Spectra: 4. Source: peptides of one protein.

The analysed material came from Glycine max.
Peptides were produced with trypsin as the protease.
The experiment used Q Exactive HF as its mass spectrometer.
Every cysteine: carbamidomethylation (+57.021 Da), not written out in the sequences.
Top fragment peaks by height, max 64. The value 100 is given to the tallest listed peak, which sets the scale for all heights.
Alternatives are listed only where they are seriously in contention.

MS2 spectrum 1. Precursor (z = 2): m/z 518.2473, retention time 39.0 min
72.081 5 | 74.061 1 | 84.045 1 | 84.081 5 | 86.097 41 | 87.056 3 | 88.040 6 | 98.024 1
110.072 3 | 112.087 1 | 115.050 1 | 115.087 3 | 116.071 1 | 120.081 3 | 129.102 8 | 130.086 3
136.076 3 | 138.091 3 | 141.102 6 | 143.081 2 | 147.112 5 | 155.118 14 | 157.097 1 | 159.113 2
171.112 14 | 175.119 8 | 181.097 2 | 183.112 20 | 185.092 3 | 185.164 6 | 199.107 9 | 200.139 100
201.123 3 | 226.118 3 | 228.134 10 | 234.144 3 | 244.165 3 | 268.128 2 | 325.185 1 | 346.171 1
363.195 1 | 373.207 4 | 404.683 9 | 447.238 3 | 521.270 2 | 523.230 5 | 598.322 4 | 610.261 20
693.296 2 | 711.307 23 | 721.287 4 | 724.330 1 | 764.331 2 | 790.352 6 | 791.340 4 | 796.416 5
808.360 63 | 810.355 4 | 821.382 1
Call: NLPTSCTSR
Confidence: very high, 99%
Alternative assignments: none
Fragment assignments:
72.081 5 "none" | 74.061 1 "imm T" | 84.045 1 "none" | 84.081 5 "none" | 86.097 41 "imm L/I" | 87.056 3 "a1" | 88.040 6 "none" | 98.024 1 "none"
110.072 3 "none" | 112.087 1 "imm R-NH3" | 115.050 1 "none" | 115.087 3 "none" | 116.071 1 "none" | 120.081 3 "none" | 129.102 8 "none" | 130.086 3 "none"
136.076 3 "none" | 138.091 3 "none" | 141.102 6 "none" | 143.081 2 "none" | 147.112 5 "none" | 155.118 14 "none" | 157.097 1 "none" | 159.113 2 "none"
171.112 14 "int. PT-CO" | 175.119 8 "y1" | 181.097 2 "int. PT-H2O" | 183.112 20 "none" | 185.092 3 "none" | 185.164 6 "none" | 199.107 9 "int. PT" | 200.139 100 "a2"
201.123 3 "none" | 226.118 3 "none" | 228.134 10 "b2" | 234.144 3 "none" | 244.165 3 "none" | 268.128 2 "none" | 325.185 1 "b3" | 346.171 1 "y3-NH3"
363.195 1 "y3" | 373.207 4 "none" | 404.683 9 "y7++" | 447.238 3 "none" | 521.270 2 "none" | 523.230 5 "y4" | 598.322 4 "none" | 610.261 20 "y5"
693.296 2 "y6-H2O" | 711.307 23 "y6" | 721.287 4 "none" | 724.330 1 "none" | 764.331 2 "none" | 790.352 6 "y7-H2O" | 791.340 4 "y7-NH3" | 796.416 5 "none"
808.360 63 "y7" | 810.355 4 "none" | 821.382 1 "none"

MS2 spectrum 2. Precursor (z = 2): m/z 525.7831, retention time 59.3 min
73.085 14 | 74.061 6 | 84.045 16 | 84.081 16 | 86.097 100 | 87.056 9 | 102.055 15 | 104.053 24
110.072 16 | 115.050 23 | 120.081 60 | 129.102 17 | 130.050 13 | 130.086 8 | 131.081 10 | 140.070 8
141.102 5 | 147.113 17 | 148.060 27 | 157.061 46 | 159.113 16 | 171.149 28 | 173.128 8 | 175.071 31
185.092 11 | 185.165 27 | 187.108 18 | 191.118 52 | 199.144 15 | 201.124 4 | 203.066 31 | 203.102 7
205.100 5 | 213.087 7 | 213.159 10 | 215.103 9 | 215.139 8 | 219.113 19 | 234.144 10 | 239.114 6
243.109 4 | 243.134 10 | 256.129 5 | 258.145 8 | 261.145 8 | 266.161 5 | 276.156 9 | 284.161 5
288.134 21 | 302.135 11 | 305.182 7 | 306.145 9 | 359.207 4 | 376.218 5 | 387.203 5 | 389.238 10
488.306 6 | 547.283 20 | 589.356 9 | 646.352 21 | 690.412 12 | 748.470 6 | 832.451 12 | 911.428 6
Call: AFSVVGNAASK
Confidence: very high, 99%
Alternative assignments: none
Fragment assignments:
73.085 14 "none" | 74.061 6 "none" | 84.045 16 "none" | 84.081 16 "imm K-NH3" | 86.097 100 "none" | 87.056 9 "imm N" | 102.055 15 "none" | 104.053 24 "none"
110.072 16 "none" | 115.050 23 "none" | 120.081 60 "imm F" | 129.102 17 "y1-H2O" | 130.050 13 "none" | 130.086 8 "y1-NH3" | 131.081 10 "none" | 140.070 8 "none"
141.102 5 "none" | 147.113 17 "y1" | 148.060 27 "none" | 157.061 46 "none" | 159.113 16 "none" | 171.149 28 "none" | 173.128 8 "none" | 175.071 31 "none"
185.092 11 "none" | 185.165 27 "none" | 187.108 18 "none" | 191.118 52 "a2" | 199.144 15 "none" | 201.124 4 "none" | 203.066 31 "none" | 203.102 7 "none"
205.100 5 "none" | 213.087 7 "none" | 213.159 10 "none" | 215.103 9 "none" | 215.139 8 "none" | 219.113 19 "b2" | 234.144 10 "y2" | 239.114 6 "none"
243.109 4 "int. GNA" | 243.134 10 "none" | 256.129 5 "none" | 258.145 8 "none" | 261.145 8 "none" | 266.161 5 "none" | 276.156 9 "none" | 284.161 5 "none"
288.134 21 "b3-H2O" | 302.135 11 "none" | 305.182 7 "y3" | 306.145 9 "b3" | 359.207 4 "none" | 376.218 5 "y4" | 387.203 5 "b4-H2O" | 389.238 10 "none"
488.306 6 "none" | 547.283 20 "y6" | 589.356 9 "none" | 646.352 21 "y7" | 690.412 12 "none" | 748.470 6 "none" | 832.451 12 "y9" | 911.428 6 "none"

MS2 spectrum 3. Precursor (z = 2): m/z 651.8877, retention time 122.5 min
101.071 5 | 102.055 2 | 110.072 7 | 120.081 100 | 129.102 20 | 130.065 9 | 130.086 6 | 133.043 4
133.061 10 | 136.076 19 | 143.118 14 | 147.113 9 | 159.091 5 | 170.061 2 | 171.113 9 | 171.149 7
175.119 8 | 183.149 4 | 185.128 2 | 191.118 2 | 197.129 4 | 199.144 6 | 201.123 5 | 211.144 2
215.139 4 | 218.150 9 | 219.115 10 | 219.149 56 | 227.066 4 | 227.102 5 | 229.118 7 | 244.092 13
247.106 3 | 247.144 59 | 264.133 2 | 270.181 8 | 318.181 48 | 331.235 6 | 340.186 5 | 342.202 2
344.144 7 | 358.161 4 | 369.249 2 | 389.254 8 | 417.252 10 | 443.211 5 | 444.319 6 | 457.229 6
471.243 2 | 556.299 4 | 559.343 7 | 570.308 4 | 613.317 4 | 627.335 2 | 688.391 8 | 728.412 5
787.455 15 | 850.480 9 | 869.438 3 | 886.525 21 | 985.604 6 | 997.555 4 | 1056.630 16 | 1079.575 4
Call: VFAVVVEDLLAK
Confidence: very high, 99%
Alternative assignments: none
Fragment assignments:
101.071 5 "none" | 102.055 2 "imm E" | 110.072 7 "none" | 120.081 100 "imm F" | 129.102 20 "y1-H2O" | 130.065 9 "none" | 130.086 6 "y1-NH3" | 133.043 4 "none"
133.061 10 "none" | 136.076 19 "none" | 143.118 14 "int. AV-CO" | 147.113 9 "y1" | 159.091 5 "none" | 170.061 2 "none" | 171.113 9 "int. AV" | 171.149 7 "int. VV-CO"
175.119 8 "none" | 183.149 4 "none" | 185.128 2 "int. LA" | 191.118 2 "int. FA-CO" | 197.129 4 "none" | 199.144 6 "int. VV" | 201.123 5 "y2-NH3" | 211.144 2 "none"
215.139 4 "none" | 218.150 9 "y2" | 219.115 10 "int. FA" | 219.149 56 "a2" | 227.066 4 "none" | 227.102 5 "none" | 229.118 7 "int. VE" | 244.092 13 "none"
247.106 3 "none" | 247.144 59 "b2" | 264.133 2 "none" | 270.181 8 "int. AVV" | 318.181 48 "b3" | 331.235 6 "y3" | 340.186 5 "none" | 342.202 2 "int. DLL"
344.144 7 "int. VED" | 358.161 4 "int. EDL" | 369.249 2 "int. AVVV" | 389.254 8 "a4" | 417.252 10 "b4" | 443.211 5 "int. VVED" | 444.319 6 "y4" | 457.229 6 "int. VEDL"
471.243 2 "int. EDLL" | 556.299 4 "none" | 559.343 7 "y5" | 570.308 4 "none" | 613.317 4 "none" | 627.335 2 "none" | 688.391 8 "y6" | 728.412 5 "none"
787.455 15 "y7" | 850.480 9 "none" | 869.438 3 "none" | 886.525 21 "y8" | 985.604 6 "y9" | 997.555 4 "none" | 1056.630 16 "y10" | 1079.575 4 "none"

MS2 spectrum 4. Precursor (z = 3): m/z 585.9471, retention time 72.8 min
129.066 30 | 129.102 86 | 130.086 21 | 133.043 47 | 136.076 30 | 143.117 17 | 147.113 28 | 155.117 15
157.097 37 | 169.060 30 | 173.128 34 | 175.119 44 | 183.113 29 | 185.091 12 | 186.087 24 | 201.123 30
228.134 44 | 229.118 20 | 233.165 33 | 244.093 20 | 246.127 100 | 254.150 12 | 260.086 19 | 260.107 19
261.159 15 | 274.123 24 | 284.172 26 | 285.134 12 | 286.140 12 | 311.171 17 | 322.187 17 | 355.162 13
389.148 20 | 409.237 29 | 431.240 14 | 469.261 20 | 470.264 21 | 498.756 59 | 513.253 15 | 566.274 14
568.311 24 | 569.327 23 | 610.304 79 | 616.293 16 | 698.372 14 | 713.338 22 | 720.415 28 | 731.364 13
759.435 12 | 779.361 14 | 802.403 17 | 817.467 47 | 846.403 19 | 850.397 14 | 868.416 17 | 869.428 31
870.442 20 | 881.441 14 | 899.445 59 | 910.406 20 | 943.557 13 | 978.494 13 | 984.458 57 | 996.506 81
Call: GAVCLDGSPPAYHFHK
Confidence: very high, 99%
Alternative assignments: none
Fragment assignments:
129.066 30 "b2" | 129.102 86 "y1-H2O" | 130.086 21 "y1-NH3" | 133.043 47 "imm C(cam)" | 136.076 30 "imm Y" | 143.117 17 "none" | 147.113 28 "y1" | 155.117 15 "none"
157.097 37 "none" | 169.060 30 "none" | 173.128 34 "none" | 175.119 44 "none" | 183.113 29 "none" | 185.091 12 "none" | 186.087 24 "none" | 201.123 30 "none"
228.134 44 "b3" | 229.118 20 "none" | 233.165 33 "none" | 244.093 20 "none" | 246.127 100 "none" | 254.150 12 "none" | 260.086 19 "int. DGS" | 260.107 19 "none"
261.159 15 "none" | 274.123 24 "none" | 284.172 26 "y2" | 285.134 12 "none" | 286.140 12 "int. LDG" | 311.171 17 "none" | 322.187 17 "none" | 355.162 13 "none"
389.148 20 "int. CLD" | 409.237 29 "none" | 431.240 14 "y3" | 469.261 20 "none" | 470.264 21 "none" | 498.756 59 "y8++" | 513.253 15 "none" | 566.274 14 "int. PPAYH"
568.311 24 "none" | 569.327 23 "none" | 610.304 79 "none" | 616.293 16 "int. PAYHF" | 698.372 14 "none" | 713.338 22 "int. PPAYHF" | 720.415 28 "none" | 731.364 13 "y5"
759.435 12 "none" | 779.361 14 "none" | 802.403 17 "y6" | 817.467 47 "none" | 846.403 19 "none" | 850.397 14 "none" | 868.416 17 "none" | 869.428 31 "none"
870.442 20 "none" | 881.441 14 "none" | 899.445 59 "y7" | 910.406 20 "none" | 943.557 13 "none" | 978.494 13 "none" | 984.458 57 "none" | 996.506 81 "y8"

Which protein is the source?
Pectin acetylesterase (LOC100781246, I1MMH5).

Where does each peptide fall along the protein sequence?
GAVCLDGSPPAYHFHK (54-69), VFAVVVEDLLAK (164-175), NLPTSCTSR (249-257), AFSVVGNAASK (332-342).

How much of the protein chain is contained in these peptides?
Coverage by residue: 48 of 414 (12%).